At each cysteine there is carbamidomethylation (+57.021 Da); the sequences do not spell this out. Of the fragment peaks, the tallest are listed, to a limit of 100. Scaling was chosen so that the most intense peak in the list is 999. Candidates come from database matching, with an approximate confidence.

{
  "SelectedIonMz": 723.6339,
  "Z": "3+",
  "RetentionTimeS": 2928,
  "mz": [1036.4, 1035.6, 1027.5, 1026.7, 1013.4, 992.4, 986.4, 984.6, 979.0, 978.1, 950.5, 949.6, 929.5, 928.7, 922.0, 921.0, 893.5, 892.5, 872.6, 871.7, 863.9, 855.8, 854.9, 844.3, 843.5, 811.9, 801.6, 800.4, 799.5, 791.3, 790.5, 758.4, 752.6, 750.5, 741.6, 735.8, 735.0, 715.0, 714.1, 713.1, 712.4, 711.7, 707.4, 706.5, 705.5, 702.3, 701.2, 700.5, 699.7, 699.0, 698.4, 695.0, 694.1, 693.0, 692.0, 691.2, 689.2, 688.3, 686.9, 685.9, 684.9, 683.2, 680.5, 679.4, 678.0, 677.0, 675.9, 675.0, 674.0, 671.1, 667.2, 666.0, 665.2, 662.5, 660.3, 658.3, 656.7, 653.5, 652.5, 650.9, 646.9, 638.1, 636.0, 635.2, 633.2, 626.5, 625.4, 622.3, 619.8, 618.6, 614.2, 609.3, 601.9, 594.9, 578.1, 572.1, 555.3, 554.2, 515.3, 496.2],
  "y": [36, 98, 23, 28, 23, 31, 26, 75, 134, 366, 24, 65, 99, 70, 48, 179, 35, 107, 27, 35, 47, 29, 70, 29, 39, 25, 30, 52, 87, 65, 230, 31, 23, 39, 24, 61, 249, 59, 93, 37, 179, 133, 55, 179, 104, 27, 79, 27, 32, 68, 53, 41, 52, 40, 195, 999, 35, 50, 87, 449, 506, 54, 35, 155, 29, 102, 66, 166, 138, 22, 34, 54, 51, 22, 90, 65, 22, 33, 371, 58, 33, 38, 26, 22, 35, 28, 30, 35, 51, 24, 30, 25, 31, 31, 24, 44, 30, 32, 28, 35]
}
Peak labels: 652.5 (y19(3+)), 691.2 (parent-H3PO4(3+)), 701.2 (b8), 702.3 (b8 13C), 735.0 (y13(2+)), 790.5 (y14-H2O(2+)), 799.5 (y14(2+)), 892.5 (y16(2+)), 921.0 (y17(2+)), 929.5 (y8), 978.1 (y19(2+)), 1035.6 (y20(2+))
Shortlist:
1) VDGGGGEEPAGS(+79.97)FEDAEGPRR (near certain)
Modified residues: phosphorylation on S12
Chemical formula: C85H130N27O38P
Precursor error: -0.4 ppm
Bonds covered: 7 of 20
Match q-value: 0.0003
Taxon: Mus musculus
Order taken from the database: G6-E7, P9-F13, E14-R21

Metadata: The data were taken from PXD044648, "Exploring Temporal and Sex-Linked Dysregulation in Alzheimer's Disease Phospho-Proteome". The sample was obtained from Mus musculus. Global hippocampal phosphoproteome profiling of the 5XFAD familial Alzheimer's disease mouse model versus wild-type mice across three ages (three, six and nine months) with equal numbers of males and females. These runs belong to the nine-month time point. Conditions of this sample: material: hippocampus; time: 9 months of age; extract: TiO2-enriched phosphopeptides. Digestion: trypsin. Tandem mass spectra were obtained on LTQ Orbitrap Elite by means of CID fragmentation. Expect fragment mass errors of up to 0.5 m/z.